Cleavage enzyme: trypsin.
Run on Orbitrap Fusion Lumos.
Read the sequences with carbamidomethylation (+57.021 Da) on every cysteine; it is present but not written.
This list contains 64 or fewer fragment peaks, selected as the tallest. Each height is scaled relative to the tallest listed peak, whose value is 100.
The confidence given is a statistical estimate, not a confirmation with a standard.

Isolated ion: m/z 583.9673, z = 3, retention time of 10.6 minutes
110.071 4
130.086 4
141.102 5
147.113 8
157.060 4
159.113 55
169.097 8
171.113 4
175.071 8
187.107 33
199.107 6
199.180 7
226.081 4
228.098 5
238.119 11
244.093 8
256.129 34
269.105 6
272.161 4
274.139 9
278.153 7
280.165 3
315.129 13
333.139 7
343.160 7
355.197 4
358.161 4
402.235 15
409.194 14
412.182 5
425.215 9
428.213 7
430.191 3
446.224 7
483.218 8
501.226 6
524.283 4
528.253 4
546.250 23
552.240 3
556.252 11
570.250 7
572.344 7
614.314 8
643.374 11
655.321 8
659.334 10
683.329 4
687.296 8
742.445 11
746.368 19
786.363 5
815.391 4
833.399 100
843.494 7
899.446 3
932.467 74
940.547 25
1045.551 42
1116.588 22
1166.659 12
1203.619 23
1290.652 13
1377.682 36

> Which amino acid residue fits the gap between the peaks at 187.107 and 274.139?
The gap is 87.032, which matches serine (S), residue mass 87.032.

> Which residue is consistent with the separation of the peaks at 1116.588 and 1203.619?
Observed 87.031, residue mass 87.032, matched to serine (S).

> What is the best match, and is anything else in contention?
* VSSVSSSALVSSLHMMK, 99%

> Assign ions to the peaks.
| m/z | ion |
|---|---|
| 147.113 | y1 |
| 278.153 | y2 |
| 409.194 | y3 |
| 546.250 | y4 |
| 659.334 | y5 |
| 746.368 | y6 |
| 833.399 | y7 |
| 932.467 | y8 |
| 1045.551 | y9 |
| 1116.588 | y10 |
| 1203.619 | y11 |
| 1290.652 | y12 |
| 1377.682 | y13 |
| 187.107 | b2 |
| 274.139 | b3 |
| 130.086 | y1-17 |
| 815.391 | y7-18 |
| 169.097 | b2-18 |
| 256.129 | b3-18 |
| 355.197 | b4-18 |
| 159.113 | a2 |
| 157.060 | internal-SS-18 |
| 175.071 | internal-SS |
| 269.105 | internal-HM |
| 272.161 | internal-SAL |
| 333.139 | internal-SSSA |
| 425.215 | internal-SSLH |
| 110.071 | imm. H |

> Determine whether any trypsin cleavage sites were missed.
There are none.

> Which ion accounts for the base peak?
mz=833.399; ion=y7; description=the last 7 residues (SSLHMMK), charge 1+

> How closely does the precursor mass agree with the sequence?
A theoretical m/z of 583.9673 puts the error at 0.0 ppm.